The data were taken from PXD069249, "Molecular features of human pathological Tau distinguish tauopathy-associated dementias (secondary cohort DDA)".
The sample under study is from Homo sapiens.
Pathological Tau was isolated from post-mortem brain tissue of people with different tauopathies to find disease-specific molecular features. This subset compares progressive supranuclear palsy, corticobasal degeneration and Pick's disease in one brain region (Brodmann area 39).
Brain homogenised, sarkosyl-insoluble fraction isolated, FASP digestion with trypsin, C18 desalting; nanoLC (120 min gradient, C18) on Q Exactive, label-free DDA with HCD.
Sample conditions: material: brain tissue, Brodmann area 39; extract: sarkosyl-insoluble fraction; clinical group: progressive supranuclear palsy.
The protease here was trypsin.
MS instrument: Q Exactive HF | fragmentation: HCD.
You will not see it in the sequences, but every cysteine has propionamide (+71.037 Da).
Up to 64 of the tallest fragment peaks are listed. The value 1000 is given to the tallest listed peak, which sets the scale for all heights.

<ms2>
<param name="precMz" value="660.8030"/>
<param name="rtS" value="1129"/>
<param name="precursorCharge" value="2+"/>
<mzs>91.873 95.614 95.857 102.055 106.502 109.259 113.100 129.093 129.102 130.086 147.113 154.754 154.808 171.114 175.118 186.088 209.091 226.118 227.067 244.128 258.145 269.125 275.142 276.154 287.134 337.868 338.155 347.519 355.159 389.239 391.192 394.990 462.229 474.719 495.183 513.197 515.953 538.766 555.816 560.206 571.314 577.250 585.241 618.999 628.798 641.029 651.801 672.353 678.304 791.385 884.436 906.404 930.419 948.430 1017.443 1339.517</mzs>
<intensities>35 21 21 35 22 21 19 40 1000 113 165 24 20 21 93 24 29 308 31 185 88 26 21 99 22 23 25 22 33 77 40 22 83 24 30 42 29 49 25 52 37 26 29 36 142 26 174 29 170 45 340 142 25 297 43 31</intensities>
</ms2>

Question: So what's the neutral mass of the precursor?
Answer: M = (m/z − 1.00728) × 2 = 1319.591 Da.

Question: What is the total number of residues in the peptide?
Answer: It contains 12 residues.

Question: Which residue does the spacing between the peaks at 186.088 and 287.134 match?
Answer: Observed 101.046, residue mass 101.048, matched to threonine (T).

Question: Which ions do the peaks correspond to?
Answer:
m/z 102.055: E immonium
m/z 175.118: y1
m/z 186.088: b2
m/z 269.125: b3-H2O
m/z 287.134: b3
m/z 391.192: y3
m/z 462.229: y4
m/z 513.197: b5-NH3
m/z 577.250: y5
m/z 651.801: precursor-H2O²⁺
m/z 678.304: y6
m/z 791.385: y7
m/z 906.404: y8
m/z 930.419: b9
m/z 1017.443: b10

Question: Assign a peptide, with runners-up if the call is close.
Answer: QGTQDITDASER 99%

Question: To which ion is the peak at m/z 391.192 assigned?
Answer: The m/z 391.192 peak is y3, meaning the last 3 residues (SER), charge 1+.